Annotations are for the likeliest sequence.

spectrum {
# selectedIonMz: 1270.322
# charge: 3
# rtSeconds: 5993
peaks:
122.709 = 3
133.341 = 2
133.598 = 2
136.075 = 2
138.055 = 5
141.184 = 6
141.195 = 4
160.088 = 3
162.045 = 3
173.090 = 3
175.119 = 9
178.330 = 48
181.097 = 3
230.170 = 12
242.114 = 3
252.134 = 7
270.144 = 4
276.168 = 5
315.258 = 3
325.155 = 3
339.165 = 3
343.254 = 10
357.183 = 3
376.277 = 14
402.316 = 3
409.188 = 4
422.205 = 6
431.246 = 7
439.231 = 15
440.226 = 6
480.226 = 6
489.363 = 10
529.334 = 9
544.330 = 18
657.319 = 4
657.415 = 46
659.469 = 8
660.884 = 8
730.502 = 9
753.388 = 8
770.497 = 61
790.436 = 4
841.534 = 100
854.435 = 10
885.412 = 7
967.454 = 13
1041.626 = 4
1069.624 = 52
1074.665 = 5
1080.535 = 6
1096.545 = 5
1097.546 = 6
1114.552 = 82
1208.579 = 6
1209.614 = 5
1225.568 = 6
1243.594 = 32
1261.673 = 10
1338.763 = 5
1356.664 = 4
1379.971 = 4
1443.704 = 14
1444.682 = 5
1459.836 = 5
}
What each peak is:
m/z 175.119: y(1)+
m/z 276.168: y(2)+
m/z 439.231: y(3)+
m/z 753.388: y(6)+
m/z 854.435: y(7)+
m/z 1114.552: y(9)+
m/z 1243.594: y(10)+
m/z 1356.664: y(11)+
m/z 1443.704: y(12)+
m/z 431.246: b(2)+
m/z 544.330: b(3)+
m/z 657.415: b(4)+
m/z 770.497: b(5)+
m/z 841.534: b(6)+
m/z 1069.624: b(8)+
m/z 1338.763: b(11)+
m/z 422.205: y(3)-NH3+
m/z 1096.545: y(9)-H2O+
m/z 1041.626: a(8)+
m/z 252.134: int. PTA-H2O
m/z 270.144: int. PTA
m/z 136.075: Imm-Y
m/z 230.170: tag ion
m/z 1097.546: y(9)-H2O+ isotope
Assignment: [+229.1629]-NSLLIAPMPTASTAQILGNNESIEPYTSNIYTR [near certain, 99%]
Molecular formula: C164[13C]4H271N42[15N]O55S; Monoisotopic mass: 3807.9556 Da; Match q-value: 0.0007; Source protein: Ribonucleoside-diphosphate reductase large subunit (RRM1, P23921); Protein positions: 595-627; Residues whose order the peaks leave open: N1-S2, P7-M8, P9-A11, S12-E21, P25-Y26, S28-I30

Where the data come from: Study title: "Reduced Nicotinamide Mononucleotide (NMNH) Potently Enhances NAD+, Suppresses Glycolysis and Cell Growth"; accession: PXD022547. The sample analysed here came from Homo sapiens. Conditions of this sample: material: cultured cells. The protease used was trypsin. Spectra were recorded on Orbitrap Fusion Lumos using HCD fragmentation.